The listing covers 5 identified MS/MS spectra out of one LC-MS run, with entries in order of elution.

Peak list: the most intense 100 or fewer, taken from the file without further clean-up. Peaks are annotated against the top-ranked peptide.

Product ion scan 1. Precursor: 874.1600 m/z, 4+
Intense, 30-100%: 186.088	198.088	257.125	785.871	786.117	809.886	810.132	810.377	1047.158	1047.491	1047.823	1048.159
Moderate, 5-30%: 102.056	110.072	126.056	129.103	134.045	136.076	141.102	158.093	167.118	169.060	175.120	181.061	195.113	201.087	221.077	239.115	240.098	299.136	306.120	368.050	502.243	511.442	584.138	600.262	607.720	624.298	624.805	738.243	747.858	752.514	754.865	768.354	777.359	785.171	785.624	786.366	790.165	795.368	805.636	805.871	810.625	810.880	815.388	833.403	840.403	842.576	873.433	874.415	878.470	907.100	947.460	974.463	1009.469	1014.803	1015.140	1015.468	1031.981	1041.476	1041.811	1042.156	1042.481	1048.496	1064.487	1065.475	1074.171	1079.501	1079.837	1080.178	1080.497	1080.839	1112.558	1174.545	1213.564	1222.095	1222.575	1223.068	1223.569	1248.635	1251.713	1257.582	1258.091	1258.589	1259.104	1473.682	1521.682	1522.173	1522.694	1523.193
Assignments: 134.045: y1 +D; 221.077: y2 +S; 624.298: y12^2; 502.243: y15^3 +GAE; 1031.981: y20^2; 1222.095: y24^2; 1257.582: y25^2 +A; 1521.682: y30^2; 1014.803: y30^3; 1047.158: y31^3 +P; 1079.501: y32^3 +P; 186.088: b2 +NA; 257.125: b3 +A; 1213.564: y24-NH3^2; 169.060: b2-NH3; 239.115: b3-H2O; 240.098: b3-NH3; 158.093: a2; 299.136: internal-PSN; 600.262: internal-PSNTEA; 102.056: Imm-E; 624.805: y12^2 13C; 1015.140: y30^3 13C; 1015.468: y30^3 13C2; 1047.491: y31^3 13C; 1047.823: y31^3 13C2; 1048.159: y31^3 13C3; 1079.837: y32^3 13C; 1080.178: y32^3 13C2; 1258.091: y25^2 13C; 1258.589: y25^2 13C2; 1522.173: y30^2 13C
Proposed peptides:
1. NAAPPPSNTEAPPGETRTEAGAETRSPGKAEAESD isolated at M+1 (85%)
2. none of these (15%)
Mods: none
Monoisotopic mass: 3491.6037 Da
Share of listed intensity explained: 41%
Protein: ATP-dependent RNA helicase DDX24 (DDX24, Q9GZR7)
Neutral mass: 3492.611 Da (M+1 peak)

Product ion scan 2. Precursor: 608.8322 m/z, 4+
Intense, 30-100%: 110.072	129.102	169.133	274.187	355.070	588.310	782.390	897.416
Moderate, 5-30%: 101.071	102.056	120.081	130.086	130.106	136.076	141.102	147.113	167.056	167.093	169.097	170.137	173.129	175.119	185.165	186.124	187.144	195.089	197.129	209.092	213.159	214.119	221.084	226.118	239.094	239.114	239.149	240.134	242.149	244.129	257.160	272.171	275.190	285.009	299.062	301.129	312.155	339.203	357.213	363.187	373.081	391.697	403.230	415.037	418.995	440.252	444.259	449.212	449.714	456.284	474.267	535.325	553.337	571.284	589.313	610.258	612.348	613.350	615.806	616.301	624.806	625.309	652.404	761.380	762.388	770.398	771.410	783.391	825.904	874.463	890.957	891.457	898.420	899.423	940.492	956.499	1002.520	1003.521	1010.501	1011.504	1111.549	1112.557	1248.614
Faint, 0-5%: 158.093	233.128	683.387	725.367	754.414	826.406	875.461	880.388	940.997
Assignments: 175.119: y1 +R; 274.187: y2 +V; 403.230: y3 +E; 474.267: y4 +A; 588.310: y5 +N; 725.367: y6 +H; 363.187: y6^2; 782.390: y7 +G; 391.697: y7^2; 897.416: y8 +N[Deamidated]; 449.212: y8^2; 1010.501: y9 +I; 1111.549: y10 +T; 1248.614: y11 +H; 624.806: y11^2; 890.957: y15^2; 940.492: y16^2 +V; 197.129: b2 +PV; 312.155: b3 +D; 440.252: b4 +K; 553.337: b5 +I; 652.404: b6 +V; 158.093: y1-NH3; 257.160: y2-NH3; 571.284: y5-NH3; 880.388: y8-NH3; 615.806: y11-H2O^2; 761.380: y13-H2O^2; 825.904: y14-NH3^2; 535.325: b5-H2O; 169.133: a2; 167.093: internal-GH-CO; 185.165: internal-IV-CO; 195.089: internal-GH; 213.159: internal-IV; 239.114: internal-HT; 242.149: internal-LQ; 244.129: internal-DK; 301.129: internal-YH; 357.213: internal-DKI; 456.284: internal-VDKI; 101.071: Imm-Q; 102.056: Imm-E; 110.072: Imm-H; 136.076: Imm-Y; 170.137: a2 13C; 275.190: y2 13C; 449.714: y8^2 13C; 589.313: y5 13C; 625.309: y11^2 13C; 783.391: y7 13C; 826.406: y14-NH3^2 13C; 891.457: y15^2 13C; 898.420: y8 13C; 899.423: y8 13C2; 940.997: y16^2 13C; 1011.504: y9 13C; 1112.557: y10 13C
Proposed peptides:
1. PVDKIVLQKYHTIN[Deamidated]GHNAEVR (99%)
Mods: deamidation on N14
Monoisotopic mass: 2431.2972 Da
Precursor error: +1.0 ppm
Share of listed intensity explained: 58%
Protein: Heterogeneous nuclear ribonucleoproteins A2/B1 (HNRNPA2B1, P22626)
Neutral mass: 2431.300 Da

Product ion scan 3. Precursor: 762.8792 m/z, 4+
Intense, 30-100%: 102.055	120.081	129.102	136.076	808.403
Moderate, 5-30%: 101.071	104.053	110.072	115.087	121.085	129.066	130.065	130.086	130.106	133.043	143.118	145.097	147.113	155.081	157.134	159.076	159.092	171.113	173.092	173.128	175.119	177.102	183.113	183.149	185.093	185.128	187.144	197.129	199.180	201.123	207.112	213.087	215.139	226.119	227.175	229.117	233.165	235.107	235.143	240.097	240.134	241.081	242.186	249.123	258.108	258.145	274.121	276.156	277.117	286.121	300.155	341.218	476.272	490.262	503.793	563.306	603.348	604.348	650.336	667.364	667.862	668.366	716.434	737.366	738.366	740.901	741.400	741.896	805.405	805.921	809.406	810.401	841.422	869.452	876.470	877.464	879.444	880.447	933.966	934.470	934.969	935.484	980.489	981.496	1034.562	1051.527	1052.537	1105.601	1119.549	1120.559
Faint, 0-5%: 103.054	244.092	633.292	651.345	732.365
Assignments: 147.113: y1 +K; 276.156: y2 +E; 476.272: y4 +SL; 563.306: y5 +S; 650.336: y6 +S; 737.366: y7 +S; 808.403: y8 +A; 879.444: y9 +A; 980.489: y10 +T; 1051.527: y11 +A; 242.186: b2 +IK; 1034.562: b8; 1105.601: b9 +A; 667.364: b11^2 +LD; 740.901: b12^2 +F; 805.405: b13^2 +E; 869.452: b14^2 +Q; 933.966: b15^2 +E; 129.102: y1-H2O; 130.086: y1-NH3; 258.145: y2-H2O; 300.155: internal-ALD; 101.071: Imm-Q; 102.055: Imm-E; 104.053: Imm-M; 120.081: Imm-F; 133.043: Imm-C(cam); 136.076: Imm-Y; 121.085: Imm-F 13C; 130.106: y1-H2O 13C; 667.862: b11^2 13C; 668.366: b11^2 13C2; 738.366: y7 13C; 741.400: b12^2 13C; 741.896: b12^2 13C2; 809.406: y8 13C; 880.447: y9 13C; 934.470: b15^2 13C; 934.969: b15^2 13C2; 981.496: y10 13C; 1052.537: y11 13C
Proposed peptides:
1. IKEKLC[Carbamidomethyl]YVALDFEQEMATAASSSSLEK (99%)
Mods: carbamidomethylation on C6
Monoisotopic mass: 3047.4831 Da
Precursor error: +1.5 ppm
Share of listed intensity explained: 56%
Neutral mass: 3047.488 Da

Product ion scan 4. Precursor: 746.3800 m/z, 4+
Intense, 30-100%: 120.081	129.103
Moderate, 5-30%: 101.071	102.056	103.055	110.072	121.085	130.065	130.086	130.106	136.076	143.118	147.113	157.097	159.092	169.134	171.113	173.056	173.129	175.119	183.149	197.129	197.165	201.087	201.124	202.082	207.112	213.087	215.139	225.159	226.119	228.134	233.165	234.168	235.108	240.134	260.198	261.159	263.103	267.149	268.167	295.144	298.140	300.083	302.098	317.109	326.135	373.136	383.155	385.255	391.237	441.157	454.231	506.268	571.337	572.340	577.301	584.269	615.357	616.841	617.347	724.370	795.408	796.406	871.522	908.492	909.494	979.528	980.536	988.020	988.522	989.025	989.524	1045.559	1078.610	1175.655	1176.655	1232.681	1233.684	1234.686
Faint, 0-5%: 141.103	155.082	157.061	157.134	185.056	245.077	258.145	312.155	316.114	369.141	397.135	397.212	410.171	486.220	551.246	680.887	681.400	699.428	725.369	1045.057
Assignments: 175.119: y1 +R; 385.255: y3 +PI; 571.337: y4 +W; 699.428: y5 +K; 871.522: y7 +AT; 1232.681: y10 +PTY; 616.841: y10^2; 680.887: y11^2 +K; 988.020: y17^2; 373.136: b3 +[Carbamyl]-VDD; 486.220: b4 +L; 302.098: internal-GDE; 316.114: internal-DEA; 410.171: internal-DFF; 102.056: Imm-E; 120.081: Imm-F; 136.076: Imm-Y; 159.092: Imm-W; 121.085: Imm-F 13C; 572.340: y4 13C; 617.347: y10^2 13C; 988.522: y17^2 13C; 989.025: y17^2 13C2; 989.524: y17^2 13C3; 1233.684: y10 13C; 1234.686: y10 13C2
Proposed peptides:
1. [Carbamyl]-VDDLDFFIGDEAIEKPTYATKWPIR (99%)
Mods: carbamylation on the N-terminus
Monoisotopic mass: 2981.4811 Da
Precursor error: +3.3 ppm
Share of listed intensity explained: 33%
Protein: Actin-related protein 3 (ACTR3, P61158)
Neutral mass: 2981.491 Da

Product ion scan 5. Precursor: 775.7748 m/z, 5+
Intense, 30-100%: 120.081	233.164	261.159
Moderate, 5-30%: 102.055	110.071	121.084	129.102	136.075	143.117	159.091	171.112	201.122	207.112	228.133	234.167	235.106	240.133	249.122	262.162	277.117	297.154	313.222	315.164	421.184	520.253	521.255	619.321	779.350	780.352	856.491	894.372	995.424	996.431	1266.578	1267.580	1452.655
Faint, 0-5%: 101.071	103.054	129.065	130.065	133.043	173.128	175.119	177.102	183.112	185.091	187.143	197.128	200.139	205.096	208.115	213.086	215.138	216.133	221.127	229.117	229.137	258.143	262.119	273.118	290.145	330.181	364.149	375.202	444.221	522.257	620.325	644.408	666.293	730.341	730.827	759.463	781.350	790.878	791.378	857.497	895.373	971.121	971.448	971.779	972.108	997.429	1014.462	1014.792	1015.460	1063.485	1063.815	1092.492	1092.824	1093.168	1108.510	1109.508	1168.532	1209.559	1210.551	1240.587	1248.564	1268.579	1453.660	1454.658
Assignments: 290.145: y2 +RD; 421.184: y3 +M; 520.253: y4 +V; 619.321: y5 +V; 779.350: y6 +C[Carbamidomethyl]; 894.372: y7 +D; 995.424: y8 +T; 1108.510: y9 +L; 1209.559: y10 +T; 1266.578: y11 +G; 1452.655: y12 +W; 790.878: y13^2 +K; 971.121: y24^3; 261.159: b2 +LF; 273.118: y2-NH3; 1248.564: y11-H2O; 233.164: a2; 143.117: internal-IG-CO; 171.112: internal-IG; 173.128: internal-LS-CO; 183.112: internal-LS-H2O; 187.143: internal-TL-CO; 197.128: internal-TL-H2O; 201.122: internal-LS; 207.112: internal-SF-CO; 215.138: internal-TL; 228.133: internal-IGG; 235.106: internal-SF; 240.133: internal-EK-H2O; 249.122: internal-FE-CO; 258.143: internal-EK; 277.117: internal-FE; 315.164: internal-GGLS; 330.181: internal-VVM; 364.149: internal-SFE; 375.202: internal-FIGG; 444.221: internal-EKW; 102.055: Imm-E; 110.071: Imm-H; 120.081: Imm-F; 133.043: Imm-C(cam); 159.091: Imm-W; 121.084: Imm-F 13C; 208.115: internal-SF-CO 13C; 229.137: internal-IGG 13C; 234.167: a2 13C; 262.162: b2 13C; 521.255: y4 13C; 522.257: y4 13C2; 620.325: y5 13C; 780.352: y6 13C; 781.350: y6 13C2; 791.378: y13^2 13C; 895.373: y7 13C; 971.448: y24^3 13C; 971.779: y24^3 13C2; 972.108: y24^3 13C3; 996.431: y8 13C; 997.429: y8 13C2; 1109.508: y9 13C; 1267.580: y11 13C; 1268.579: y11 13C2; 1453.660: y12 13C; 1454.658: y12 13C2
Proposed peptides:
1. LFIGGLSFETTDDSLREHFEKWGTLTDC[Carbamidomethyl]VVMRD (99%)
Mods: carbamidomethylation on C28
Monoisotopic mass: 3873.8342 Da
Precursor error: +0.9 ppm
Share of listed intensity explained: 80%
Protein: Heterogeneous nuclear ribonucleoprotein A3 (HNRNPA3, P51991)
Neutral mass: 3873.838 Da

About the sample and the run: Sample organism: Homo sapiens. The sample: material: peripheral blood mononuclear cells; treatment: inflammatory stimulation; extract: nuclear proteins; method: Q Exactive LC-MS/MS. Fragmented by HCD.